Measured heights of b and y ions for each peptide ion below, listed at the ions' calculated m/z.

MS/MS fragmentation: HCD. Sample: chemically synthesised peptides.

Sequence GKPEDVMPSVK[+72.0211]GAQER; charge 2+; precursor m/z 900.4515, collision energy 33
175.119; 1000 (y1) / 186.124; 84 (b2) / 527.246; 38 (b5) / 560.279; 77 (y5) / 760.395; 120 (y6) / 946.495; 71 (y8) / 1043.548; 646 (y9) / 1174.589; 298 (y10) / 1388.684; 45 (y12)

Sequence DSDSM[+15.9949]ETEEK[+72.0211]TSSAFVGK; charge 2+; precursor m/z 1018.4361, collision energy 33
147.113; 658 (y1) / 204.134; 1000 (y2) / 303.203; 600 (y3) / 450.271; 496 (y4) / 695.372; 494 (y7) / 796.420; 635 (y8) / 996.536; 396 (y9) / 1125.579; 426 (y10) / 1254.621; 521 (y11) / 1355.669; 439 (y12)

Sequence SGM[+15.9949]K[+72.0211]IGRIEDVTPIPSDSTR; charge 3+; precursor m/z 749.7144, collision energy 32
145.061; 6 (b2) / 175.119; 347 (y1) / 182.103; 7 (y3 2+) / 292.096; 78 (b3) / 331.659; 282 (y6 2+) / 331.663; 282 (b6 2+) / 363.199; 275 (y3) / 388.201; 46 (y7 2+) / 466.255; 19 (b8 2+) / 478.226; 143 (y4) /
487.251; 62 (y9 2+) / 492.212; 81 (b4) / 530.776; 12 (b9 2+) / 565.258; 72 (y5) / 588.290; 245 (b10 2+) / 605.296; 108 (b5) / 637.824; 20 (b11 2+) / 662.310; 1000 (y6) / 662.318; 1000 (b6) / 688.348; 79 (b12 2+) /
715.362; 43 (y13 2+) / 736.874; 129 (b13 2+) / 775.394; 94 (y7) / 818.419; 9 (b7) / 821.923; 122 (y15 2+) / 872.447; 736 (y8) / 878.465; 16 (y16 2+) / 973.495; 86 (y9) / 978.523; 53 (y17 2+) / 1072.563; 29 (y10) /
1080.552; 21 (y19 2+) / 1187.590; 14 (y11) / 1274.641; 67 (b11) / 1316.633; 4 (y12) / 1375.689; 56 (b12)

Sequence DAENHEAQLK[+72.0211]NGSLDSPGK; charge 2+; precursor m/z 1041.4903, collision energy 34
147.113; 155 (y1) / 187.071; 67 (b2) / 204.134; 278 (y2) / 301.187; 1000 (y3) / 388.219; 576 (y4) / 503.246; 159 (y5) / 567.216; 258 (b5) / 616.330; 88 (y6) / 696.258; 394 (b6) / 703.362; 65 (y7) /
760.384; 169 (y8) / 767.295; 314 (b7) / 826.916; 84 (y15 2+) / 874.427; 214 (y9) / 895.354; 383 (b8) / 948.458; 59 (y17 2+) / 1008.438; 259 (b9) / 1074.543; 181 (y10) / 1187.627; 174 (y11) / 1208.554; 195 (b10) /
1315.685; 79 (y12) / 1322.597; 92 (b11) / 1379.619; 67 (b12) / 1386.722; 209 (y13) / 1515.765; 96 (y14)

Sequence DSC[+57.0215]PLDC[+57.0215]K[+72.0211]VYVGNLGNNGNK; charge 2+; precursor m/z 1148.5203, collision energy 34
147.113; 45 (y1) / 203.066; 17 (b2) / 261.156; 71 (y2) / 318.177; 137 (y3) / 432.220; 194 (y4) / 546.263; 151 (y5) / 603.284; 535 (y6) / 716.369; 263 (y7) / 830.411; 154 (y8) / 887.433; 985 (y9) /
986.501; 383 (y10) / 1149.565; 1000 (y11) / 1248.633; 292 (y12) / 1448.749; 80 (y13)

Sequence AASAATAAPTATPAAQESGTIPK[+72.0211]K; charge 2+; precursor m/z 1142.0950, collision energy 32
147.113; 49 (y1) / 230.114; 92 (b3) / 301.151; 404 (b4) / 347.229; 75 (y2) / 372.188; 365 (b5) / 444.282; 1000 (y3) / 473.235; 315 (b6) / 544.273; 779 (b7) / 557.366; 93 (y4) / 615.310; 246 (b8) /
649.851; 36 (y12 2+) / 715.435; 54 (y6) / 802.467; 183 (y7) / 813.410; 120 (b10) / 834.944; 457 (y16 2+) / 931.509; 83 (y8) / 985.495; 86 (b12) / 1059.568; 35 (y9) / 1130.605; 21 (y10) / 1153.585; 21 (b14) /
1298.695; 612 (y12) / 1399.743; 145 (y13) / 1470.780; 142 (y14) / 1668.880; 867 (y16) / 1739.917; 419 (y17) / 1810.954; 23 (y18) / 1839.908; 21 (b21) / 1912.002; 11 (y19)

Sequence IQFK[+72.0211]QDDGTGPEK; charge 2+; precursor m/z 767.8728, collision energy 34
147.113; 193 (y1) / 242.150; 1000 (b2) / 276.155; 28 (y2) / 373.208; 323 (y3) / 389.218; 136 (b3) / 430.230; 514 (y4) / 531.277; 158 (y5) / 573.767; 100 (y10 2+) / 588.299; 536 (y6) / 647.302; 28 (y11 2+) /
694.820; 45 (b12 2+) / 703.326; 382 (y7) / 818.353; 448 (y8) / 946.411; 589 (y9) / 1146.527; 484 (y10) / 1293.596; 887 (y11)